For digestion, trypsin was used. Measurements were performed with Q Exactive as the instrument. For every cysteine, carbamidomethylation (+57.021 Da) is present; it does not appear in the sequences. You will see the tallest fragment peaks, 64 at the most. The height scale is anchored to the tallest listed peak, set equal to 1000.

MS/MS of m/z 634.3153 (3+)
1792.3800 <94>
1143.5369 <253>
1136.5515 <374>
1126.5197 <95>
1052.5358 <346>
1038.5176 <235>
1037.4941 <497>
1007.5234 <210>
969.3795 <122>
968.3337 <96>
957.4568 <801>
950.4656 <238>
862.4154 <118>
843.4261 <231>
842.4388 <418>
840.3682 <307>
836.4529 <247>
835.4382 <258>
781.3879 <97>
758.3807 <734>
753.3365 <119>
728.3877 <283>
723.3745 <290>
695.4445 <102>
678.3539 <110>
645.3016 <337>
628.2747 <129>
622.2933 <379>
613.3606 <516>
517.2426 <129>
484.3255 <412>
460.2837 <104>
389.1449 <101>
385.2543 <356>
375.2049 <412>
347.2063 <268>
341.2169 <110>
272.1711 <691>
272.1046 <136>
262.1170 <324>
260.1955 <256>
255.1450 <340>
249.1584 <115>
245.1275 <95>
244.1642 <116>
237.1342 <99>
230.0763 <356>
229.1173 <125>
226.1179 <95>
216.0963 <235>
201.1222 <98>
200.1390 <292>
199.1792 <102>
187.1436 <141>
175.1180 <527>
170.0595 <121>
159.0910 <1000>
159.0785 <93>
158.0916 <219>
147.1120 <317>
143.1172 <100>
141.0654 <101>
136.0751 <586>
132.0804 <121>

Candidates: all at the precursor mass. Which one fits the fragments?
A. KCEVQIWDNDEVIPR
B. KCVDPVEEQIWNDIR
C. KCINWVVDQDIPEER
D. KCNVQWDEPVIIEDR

Best fit: A

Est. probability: 0.99
Matched peaks:
158.0916	y1-NH3
159.0910	imm. W
175.1180	y1
201.1222	internal EV-CO
229.1173	internal EV
230.0763	internal DN
255.1450	y2-NH3
272.1046	b2-NH3
272.1711	y2
341.2169	internal VQI
385.2543	y3
389.1449	internal CEV
484.3255	y4
517.2426	b4
613.3606	y5
628.2747	b5-NH3
645.3016	b5
728.3877	y6
758.3807	b6
842.4388	y7
957.4568	y8
1126.5197	y9-NH3
1143.5369	y9